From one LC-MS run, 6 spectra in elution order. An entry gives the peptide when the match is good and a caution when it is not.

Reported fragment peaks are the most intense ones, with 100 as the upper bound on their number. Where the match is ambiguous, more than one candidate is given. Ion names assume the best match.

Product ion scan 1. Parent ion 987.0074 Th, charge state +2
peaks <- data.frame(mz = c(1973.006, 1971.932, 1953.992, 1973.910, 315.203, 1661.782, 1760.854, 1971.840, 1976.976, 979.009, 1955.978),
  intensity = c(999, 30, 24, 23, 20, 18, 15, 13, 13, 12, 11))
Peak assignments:
* 315.203 = y3
* 1661.782 = y14
* 1760.854 = y15
* 1973.006 = p
Proposed peptide: VIVFSKGDEYKNYDPAK
Conf.: 60%

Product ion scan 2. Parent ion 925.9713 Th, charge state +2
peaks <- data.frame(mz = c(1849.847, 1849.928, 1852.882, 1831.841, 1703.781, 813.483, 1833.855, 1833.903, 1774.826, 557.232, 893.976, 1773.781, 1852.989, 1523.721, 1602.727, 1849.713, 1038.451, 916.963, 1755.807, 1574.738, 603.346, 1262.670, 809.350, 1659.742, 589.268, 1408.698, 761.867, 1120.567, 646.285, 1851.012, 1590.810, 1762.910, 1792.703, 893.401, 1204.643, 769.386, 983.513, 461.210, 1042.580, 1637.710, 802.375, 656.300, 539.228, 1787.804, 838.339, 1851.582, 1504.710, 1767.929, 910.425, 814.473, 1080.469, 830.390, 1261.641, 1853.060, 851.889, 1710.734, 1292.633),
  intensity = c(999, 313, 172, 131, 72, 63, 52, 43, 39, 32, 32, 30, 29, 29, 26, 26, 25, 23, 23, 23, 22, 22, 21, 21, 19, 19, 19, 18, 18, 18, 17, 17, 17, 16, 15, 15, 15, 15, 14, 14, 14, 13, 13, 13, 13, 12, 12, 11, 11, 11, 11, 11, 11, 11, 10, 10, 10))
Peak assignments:
* 603.346 = y5
* 813.483 = y7
* 1042.580 = y9
* 1262.670 = y11
* 1590.810 = y14
* 461.210 = b4
* 589.268 = b5
* 646.285 = b6
* 809.350 = b7
* 1038.451 = b9
* 1504.710 = b13
* 893.976 = p-CH4SO++
* 916.963 = p-H2O++
Proposed peptide: LM[Oxidation]AEQGYTQPIQQTVK
Conf.: 90%
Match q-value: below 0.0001

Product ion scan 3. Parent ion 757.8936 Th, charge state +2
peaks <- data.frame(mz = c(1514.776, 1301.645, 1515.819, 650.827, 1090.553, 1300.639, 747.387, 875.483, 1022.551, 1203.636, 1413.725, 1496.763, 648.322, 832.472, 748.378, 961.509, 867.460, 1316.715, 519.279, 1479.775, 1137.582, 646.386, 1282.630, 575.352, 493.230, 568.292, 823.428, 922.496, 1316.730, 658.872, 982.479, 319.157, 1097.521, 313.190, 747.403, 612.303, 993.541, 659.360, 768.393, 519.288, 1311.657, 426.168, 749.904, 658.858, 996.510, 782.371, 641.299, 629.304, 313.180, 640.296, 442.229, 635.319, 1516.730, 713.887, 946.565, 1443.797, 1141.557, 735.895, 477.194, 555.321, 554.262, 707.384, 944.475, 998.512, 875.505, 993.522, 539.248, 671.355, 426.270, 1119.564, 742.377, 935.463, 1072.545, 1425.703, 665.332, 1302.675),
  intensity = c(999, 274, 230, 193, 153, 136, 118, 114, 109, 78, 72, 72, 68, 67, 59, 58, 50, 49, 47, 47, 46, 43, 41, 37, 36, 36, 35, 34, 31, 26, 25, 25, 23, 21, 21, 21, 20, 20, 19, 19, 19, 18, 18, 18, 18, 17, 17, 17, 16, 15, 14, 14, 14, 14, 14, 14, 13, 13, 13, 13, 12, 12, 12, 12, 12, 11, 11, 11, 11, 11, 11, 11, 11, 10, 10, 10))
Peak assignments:
* 319.157 = y3
* 519.279 = y5
* 648.322 = y6
* 747.387 = y7
* 875.483 = y8
* 1022.551 = y9
* 1137.582 = y10
* 1300.639 = y11
* 650.827 = y11++
* 1413.725 = y12
* 493.230 = b4
* 640.296 = b5
* 768.393 = b6
* 867.460 = b7
* 996.510 = b8
* 1311.657 = b11
* 1119.564 = y10-H2O
* 1282.630 = y11-H2O
* 612.303 = a5
* 1514.776 = p
* 426.168 = YDF internal
* 539.248 = IYDF internal
* 554.262 = YDFK internal
Proposed peptide: TIYDFKVESLDGK
Conf.: 99%
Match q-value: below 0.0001

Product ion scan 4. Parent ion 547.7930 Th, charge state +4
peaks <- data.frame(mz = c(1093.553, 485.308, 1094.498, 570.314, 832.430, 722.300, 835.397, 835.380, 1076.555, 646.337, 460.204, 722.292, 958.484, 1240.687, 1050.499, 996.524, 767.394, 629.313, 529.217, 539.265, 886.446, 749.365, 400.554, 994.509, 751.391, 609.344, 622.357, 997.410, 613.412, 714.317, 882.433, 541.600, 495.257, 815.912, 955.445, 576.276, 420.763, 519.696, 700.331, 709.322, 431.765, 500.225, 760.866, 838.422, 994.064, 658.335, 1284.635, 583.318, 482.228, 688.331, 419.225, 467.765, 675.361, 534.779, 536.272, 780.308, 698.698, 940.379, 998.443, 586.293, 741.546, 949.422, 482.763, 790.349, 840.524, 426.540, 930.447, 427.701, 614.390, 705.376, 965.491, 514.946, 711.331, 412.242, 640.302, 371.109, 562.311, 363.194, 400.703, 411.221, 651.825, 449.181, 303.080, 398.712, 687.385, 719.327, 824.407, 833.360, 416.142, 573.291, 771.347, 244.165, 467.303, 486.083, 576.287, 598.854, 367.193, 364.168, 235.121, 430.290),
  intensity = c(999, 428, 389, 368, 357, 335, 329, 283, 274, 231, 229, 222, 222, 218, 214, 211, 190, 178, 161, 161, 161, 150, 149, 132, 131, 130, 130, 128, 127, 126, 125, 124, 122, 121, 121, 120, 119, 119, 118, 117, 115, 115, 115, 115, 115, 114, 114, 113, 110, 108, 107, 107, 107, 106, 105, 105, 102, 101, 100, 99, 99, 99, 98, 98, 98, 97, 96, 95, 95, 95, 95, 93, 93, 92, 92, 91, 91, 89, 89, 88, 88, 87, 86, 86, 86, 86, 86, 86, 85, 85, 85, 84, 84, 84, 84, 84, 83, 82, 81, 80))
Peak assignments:
* 485.308 = y4
* 613.412 = y5
* 840.524 = y7
* 420.763 = y7++
* 1240.687 = y11
* 722.300 = b6
* 835.380 = b7
* 562.311 = y10-H2O++
* 930.447 = b8-H2O
Proposed peptide: DFSDKEILVDGENIKPQIK
Conf.: 90%
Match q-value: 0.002

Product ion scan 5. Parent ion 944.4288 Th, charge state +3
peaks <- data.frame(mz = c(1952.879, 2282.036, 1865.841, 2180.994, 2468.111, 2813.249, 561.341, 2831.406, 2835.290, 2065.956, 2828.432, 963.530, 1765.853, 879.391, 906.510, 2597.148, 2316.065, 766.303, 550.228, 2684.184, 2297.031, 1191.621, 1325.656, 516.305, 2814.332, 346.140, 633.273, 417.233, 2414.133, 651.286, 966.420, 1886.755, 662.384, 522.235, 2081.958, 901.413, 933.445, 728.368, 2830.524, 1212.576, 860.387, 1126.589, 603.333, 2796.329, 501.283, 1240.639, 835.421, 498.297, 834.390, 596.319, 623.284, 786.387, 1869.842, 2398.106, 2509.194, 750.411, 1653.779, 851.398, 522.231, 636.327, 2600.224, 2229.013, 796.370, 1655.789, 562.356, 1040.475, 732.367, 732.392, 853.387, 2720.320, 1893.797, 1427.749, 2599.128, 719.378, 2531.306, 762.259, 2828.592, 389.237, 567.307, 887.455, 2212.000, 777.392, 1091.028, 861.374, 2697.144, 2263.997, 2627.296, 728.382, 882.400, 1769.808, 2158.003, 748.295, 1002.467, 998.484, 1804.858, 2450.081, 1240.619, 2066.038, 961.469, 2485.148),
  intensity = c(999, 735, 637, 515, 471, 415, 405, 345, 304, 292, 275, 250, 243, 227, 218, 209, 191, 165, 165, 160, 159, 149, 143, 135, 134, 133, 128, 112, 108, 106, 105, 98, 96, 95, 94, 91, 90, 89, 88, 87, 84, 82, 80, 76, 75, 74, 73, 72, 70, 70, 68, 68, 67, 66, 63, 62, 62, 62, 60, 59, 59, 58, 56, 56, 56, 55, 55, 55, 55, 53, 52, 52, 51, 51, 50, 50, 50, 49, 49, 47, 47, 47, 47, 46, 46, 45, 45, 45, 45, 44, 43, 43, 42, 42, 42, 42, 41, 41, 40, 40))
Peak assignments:
* 719.378 = y6
* 1191.621 = y10
* 596.319 = y10++
* 1653.779 = y14
* 1865.841 = y16
* 1952.879 = y17
* 2065.956 = y18
* 2180.994 = y19
* 2282.036 = y20
* 2468.111 = y21
* 2597.148 = y22
* 2684.184 = y23
* 550.228 = b4
* 651.286 = b5
* 766.303 = b6
* 879.391 = b7
* 966.420 = b8
* 2263.997 = y20-H2O
* 2450.081 = y21-H2O
* 346.140 = b3-H2O
* 633.273 = b5-H2O
* 748.295 = b6-H2O
* 861.374 = b7-H2O
* 522.235 = a4
* 623.284 = a5
* 851.398 = a7
Proposed peptide: FSEWTDISPDSDMEPLFDAVC[Carbamidomethyl]NKK
Conf.: 90%
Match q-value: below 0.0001
Another precursor seems to contribute: TTTIVSFSNDPDANQNYGPFTPGFIK, 3+, precursor 944.45. Ions: b4 417.233, b5 516.305, y5 561.341, b6 603.333, y6 662.384, y8 906.510, y9 963.530, y10 1126.589, y11 1240.639, y16 1765.853, y19 2081.958, y20 2229.013, y21 2316.065

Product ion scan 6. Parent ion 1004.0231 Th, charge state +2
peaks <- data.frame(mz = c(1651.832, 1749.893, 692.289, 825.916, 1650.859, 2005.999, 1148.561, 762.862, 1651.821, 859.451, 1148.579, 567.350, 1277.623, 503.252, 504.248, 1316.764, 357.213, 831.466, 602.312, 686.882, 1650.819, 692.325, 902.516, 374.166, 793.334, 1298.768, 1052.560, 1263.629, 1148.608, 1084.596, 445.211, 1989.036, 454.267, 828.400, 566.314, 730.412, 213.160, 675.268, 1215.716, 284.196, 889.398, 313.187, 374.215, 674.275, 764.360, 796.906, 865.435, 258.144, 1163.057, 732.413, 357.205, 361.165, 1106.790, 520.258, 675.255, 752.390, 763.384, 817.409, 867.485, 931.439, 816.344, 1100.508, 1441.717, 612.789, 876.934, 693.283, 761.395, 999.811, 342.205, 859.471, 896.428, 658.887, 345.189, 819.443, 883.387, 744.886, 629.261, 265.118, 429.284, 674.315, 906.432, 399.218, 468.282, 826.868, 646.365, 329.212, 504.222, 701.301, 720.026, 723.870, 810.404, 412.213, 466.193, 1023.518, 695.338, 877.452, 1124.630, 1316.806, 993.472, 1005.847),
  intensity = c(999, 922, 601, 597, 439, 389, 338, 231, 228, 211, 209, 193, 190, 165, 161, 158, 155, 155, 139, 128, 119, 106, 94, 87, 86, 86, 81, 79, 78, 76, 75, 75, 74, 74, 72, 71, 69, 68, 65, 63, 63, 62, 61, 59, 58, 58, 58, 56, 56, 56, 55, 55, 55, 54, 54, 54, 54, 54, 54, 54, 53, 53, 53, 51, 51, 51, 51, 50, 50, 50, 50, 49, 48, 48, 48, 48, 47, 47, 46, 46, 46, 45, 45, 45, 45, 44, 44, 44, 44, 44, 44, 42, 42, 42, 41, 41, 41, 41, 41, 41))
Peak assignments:
* 566.314 = y4
* 1148.579 = y9
* 1277.623 = y10
* 1650.819 = y13
* 825.916 = y13++
* 1749.893 = y14
* 258.144 = b3
* 357.213 = b4
* 454.267 = b5
* 567.350 = b6
* 730.412 = b7
* 859.451 = b8
* 1441.717 = b13
* 817.409 = y13-NH3++
* 831.466 = a8
* 503.252 = PIYE internal
* 1651.821 = y13 M+1
Proposed peptide: SGIVPIYEPNLEEMFLR
Conf.: 90%
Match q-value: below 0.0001

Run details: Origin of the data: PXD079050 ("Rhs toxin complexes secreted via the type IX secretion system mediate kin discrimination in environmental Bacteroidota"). This sample is of Chryseobacterium nematophagum origin. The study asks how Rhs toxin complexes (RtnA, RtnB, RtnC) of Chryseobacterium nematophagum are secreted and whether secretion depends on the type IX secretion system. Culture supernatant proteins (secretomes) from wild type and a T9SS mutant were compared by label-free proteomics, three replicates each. Conditions of this sample: material: culture supernatant (secreted proteins); time: overnight culture; extract: TCA precipitation. Proteolytic enzyme: trypsin. Instrument of acquisition: timsTOF HT.